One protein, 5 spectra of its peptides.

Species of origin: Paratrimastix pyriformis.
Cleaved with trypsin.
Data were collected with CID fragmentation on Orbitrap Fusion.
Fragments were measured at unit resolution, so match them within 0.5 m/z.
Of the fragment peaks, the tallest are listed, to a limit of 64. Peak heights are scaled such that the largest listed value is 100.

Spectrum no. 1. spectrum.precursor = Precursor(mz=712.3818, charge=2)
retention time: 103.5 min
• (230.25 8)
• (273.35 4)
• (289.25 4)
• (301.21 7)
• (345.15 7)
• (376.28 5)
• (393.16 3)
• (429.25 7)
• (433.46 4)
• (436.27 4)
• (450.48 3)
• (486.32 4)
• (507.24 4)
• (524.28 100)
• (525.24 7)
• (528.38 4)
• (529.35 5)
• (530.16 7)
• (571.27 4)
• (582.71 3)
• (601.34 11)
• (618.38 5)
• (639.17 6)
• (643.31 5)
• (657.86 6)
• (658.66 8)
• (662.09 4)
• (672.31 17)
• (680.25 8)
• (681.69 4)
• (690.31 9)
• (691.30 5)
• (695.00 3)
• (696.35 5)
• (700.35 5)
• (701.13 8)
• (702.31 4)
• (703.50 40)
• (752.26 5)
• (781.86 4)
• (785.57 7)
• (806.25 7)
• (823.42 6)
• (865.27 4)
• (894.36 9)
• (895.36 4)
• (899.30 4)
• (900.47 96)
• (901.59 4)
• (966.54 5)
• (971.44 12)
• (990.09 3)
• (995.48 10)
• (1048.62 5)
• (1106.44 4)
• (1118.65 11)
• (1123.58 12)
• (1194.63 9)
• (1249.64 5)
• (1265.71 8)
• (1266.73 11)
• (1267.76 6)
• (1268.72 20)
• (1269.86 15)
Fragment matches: 524.28 y4; 823.42 y7 +ALD; 894.36 y8 +A; 995.48 y9 +T; 1123.58 y10 +Q; 301.21 b1 +(tmt)-A; 429.25 b2 +Q; 530.16 b3 +T; 601.34 b4 +A; 672.31 b5 +A; 785.57 b6 +L; 900.47 b7 +D; 971.44 b8 +A; 1118.65 b9 +F; 1249.64 b10 +M; 436.27 y3-NH3; 507.24 y4-NH3; 1106.44 y10-NH3; 703.50 precursor-H2O^2; 525.24 y4 M+1; 895.36 y8 M+1; 901.59 b7 M+1
Rank 1: (tmt)-AQTAALDAFMR, probability 99%

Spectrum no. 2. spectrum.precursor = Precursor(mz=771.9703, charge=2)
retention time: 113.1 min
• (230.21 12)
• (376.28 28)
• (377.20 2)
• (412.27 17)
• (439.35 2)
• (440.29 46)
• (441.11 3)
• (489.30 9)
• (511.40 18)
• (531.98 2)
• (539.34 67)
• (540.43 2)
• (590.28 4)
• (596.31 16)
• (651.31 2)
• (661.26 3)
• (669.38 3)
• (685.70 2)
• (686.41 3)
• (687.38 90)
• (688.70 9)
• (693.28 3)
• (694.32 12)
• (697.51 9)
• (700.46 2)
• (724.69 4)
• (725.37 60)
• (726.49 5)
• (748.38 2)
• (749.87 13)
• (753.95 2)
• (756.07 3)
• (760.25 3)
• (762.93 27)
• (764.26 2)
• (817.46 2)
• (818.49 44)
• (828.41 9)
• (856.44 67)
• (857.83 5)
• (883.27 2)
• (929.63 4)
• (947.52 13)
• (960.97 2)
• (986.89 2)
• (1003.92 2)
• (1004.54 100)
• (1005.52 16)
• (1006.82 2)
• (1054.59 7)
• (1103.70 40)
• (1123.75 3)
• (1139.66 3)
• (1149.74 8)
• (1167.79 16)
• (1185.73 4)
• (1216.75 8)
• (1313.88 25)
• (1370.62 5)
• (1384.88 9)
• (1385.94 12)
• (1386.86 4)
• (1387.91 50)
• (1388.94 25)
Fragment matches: 376.28 y1 +K(tmt); 489.30 y2 +L; 590.28 y3 +T; 687.38 y4 +P; 818.49 y5 +M; 947.52 y6 +E; 1004.54 y7 +G; 1103.70 y8 +V; 1216.75 y9 +L; 440.29 b2 +(tmt)-PL; 539.34 b3 +V; 596.31 b4 +G; 725.37 b5 +E; 856.44 b6 +M; 1054.59 b8 +PT; 1167.79 b9 +L; 669.38 y4-H2O; 929.63 y6-H2O; 1149.74 b9-H2O; 412.27 a2; 511.40 a3; 697.51 a5; 828.41 a6; 1139.66 a9; 762.93 precursor-H2O^2; 377.20 y1 M+1; 441.11 b2 M+1; 540.43 b3 M+1; 726.49 b5 M+1; 1005.52 y7 M+1
Rank 1: (tmt)-PLVGEMPTLK(tmt), probability 99%

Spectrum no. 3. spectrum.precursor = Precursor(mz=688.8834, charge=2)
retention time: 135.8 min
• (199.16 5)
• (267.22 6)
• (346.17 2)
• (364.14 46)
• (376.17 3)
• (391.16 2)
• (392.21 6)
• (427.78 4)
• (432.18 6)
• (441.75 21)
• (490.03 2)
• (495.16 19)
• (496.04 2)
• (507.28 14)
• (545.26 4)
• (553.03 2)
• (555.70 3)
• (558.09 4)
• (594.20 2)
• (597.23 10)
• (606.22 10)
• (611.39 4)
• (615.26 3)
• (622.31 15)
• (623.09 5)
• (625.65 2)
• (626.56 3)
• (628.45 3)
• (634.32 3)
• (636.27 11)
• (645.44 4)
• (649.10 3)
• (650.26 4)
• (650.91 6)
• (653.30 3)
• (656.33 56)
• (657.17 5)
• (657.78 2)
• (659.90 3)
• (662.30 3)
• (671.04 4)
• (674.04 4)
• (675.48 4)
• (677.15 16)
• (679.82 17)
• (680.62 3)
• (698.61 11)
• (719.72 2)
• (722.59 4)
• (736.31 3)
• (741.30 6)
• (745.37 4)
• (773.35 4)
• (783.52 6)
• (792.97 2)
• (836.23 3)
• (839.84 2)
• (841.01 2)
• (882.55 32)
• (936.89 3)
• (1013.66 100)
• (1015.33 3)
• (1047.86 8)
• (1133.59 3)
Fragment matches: 267.22 y2 +TF; 364.14 y3 +P; 495.16 y4 +M; 594.20 y5 +V; 741.30 y6 +F; 636.27 b4; 783.52 b5 +F; 882.55 b6 +V; 441.75 b6^2; 1013.66 b7 +M; 507.28 b7^2; 606.22 b9^2 +PT; 346.17 y3-H2O; 679.82 precursor-H2O^2; 496.04 y4 M+1
Rank 1: (tmt)-GHLVFVMPTF, probability 99%

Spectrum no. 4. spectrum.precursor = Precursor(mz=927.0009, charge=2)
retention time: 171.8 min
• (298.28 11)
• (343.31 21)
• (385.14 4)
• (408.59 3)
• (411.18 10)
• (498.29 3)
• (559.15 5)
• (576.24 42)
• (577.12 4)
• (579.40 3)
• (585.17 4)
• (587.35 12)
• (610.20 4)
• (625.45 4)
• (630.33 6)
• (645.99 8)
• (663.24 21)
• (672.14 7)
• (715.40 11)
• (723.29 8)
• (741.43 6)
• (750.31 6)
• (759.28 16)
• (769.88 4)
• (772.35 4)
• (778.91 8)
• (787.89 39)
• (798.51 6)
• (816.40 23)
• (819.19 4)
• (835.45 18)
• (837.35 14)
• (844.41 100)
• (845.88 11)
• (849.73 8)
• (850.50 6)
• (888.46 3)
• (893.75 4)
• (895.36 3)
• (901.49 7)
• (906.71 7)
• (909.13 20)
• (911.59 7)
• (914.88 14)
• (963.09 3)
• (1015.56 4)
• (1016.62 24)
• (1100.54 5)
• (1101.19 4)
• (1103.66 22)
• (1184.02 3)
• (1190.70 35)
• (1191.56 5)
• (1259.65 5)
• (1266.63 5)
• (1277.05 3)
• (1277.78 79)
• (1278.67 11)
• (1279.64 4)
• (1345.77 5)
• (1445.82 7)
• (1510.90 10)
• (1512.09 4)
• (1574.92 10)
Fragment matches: 576.24 y5; 663.24 y6 +S; 750.31 y7 +S; 837.35 y8 +S; 1266.63 y12; 1510.90 y14 +PF; 343.31 b1 +(tmt)-L; 587.35 b3 +PF; 715.40 b4 +Q; 816.40 b5 +T; 1016.62 b7 +IS; 1103.66 b8 +S; 1190.70 b9 +S; 1277.78 b10 +S; 1445.82 b12 +PA; 1574.92 b13 +E; 798.51 b5-H2O; 911.59 b6-H2O; 1259.65 b10-H2O; 901.49 a6; 577.12 y5 M+1; 1191.56 b9 M+1; 1278.67 b10 M+1; 1512.09 y14 M+1
Rank 1: (tmt)-LPFQTISSSSPAELF, probability 99%

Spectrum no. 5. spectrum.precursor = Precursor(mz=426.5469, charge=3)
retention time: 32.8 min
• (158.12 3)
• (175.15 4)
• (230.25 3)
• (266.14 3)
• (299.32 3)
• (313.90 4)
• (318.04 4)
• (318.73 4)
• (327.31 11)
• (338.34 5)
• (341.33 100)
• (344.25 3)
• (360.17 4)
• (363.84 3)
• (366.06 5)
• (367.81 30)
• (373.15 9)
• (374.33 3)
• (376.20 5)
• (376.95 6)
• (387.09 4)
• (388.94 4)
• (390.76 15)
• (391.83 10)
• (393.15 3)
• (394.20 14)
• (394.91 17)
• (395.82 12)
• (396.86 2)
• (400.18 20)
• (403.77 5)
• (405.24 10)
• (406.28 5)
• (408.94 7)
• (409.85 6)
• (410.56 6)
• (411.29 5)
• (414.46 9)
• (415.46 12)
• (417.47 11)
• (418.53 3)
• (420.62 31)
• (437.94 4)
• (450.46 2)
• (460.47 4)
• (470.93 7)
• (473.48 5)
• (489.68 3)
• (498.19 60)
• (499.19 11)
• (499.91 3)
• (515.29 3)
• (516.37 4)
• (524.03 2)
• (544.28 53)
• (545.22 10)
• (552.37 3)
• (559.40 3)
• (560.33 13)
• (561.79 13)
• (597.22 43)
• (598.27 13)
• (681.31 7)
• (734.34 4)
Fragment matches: 175.15 y1 +R; 498.19 y3 +C(cam)Y; 597.22 y4 +V; 734.34 y5 +H; 367.81 y5^2; 344.25 b1 +(tmt)-N; 544.28 b3 +AE; 681.31 b4 +H; 341.33 b4^2; 390.76 b5^2 +V; 158.12 y1-NH3; 516.37 a3; 420.62 precursor-H2O^3; 499.19 y3 M+1; 545.22 b3 M+1; 598.27 y4 M+1
Rank 1: (tmt)-NAEHVC(cam)YR, probability 99%

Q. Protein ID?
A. HECT E3 ubiquitin ligase (PAPYR_11101, A0ABQ8U8Q8).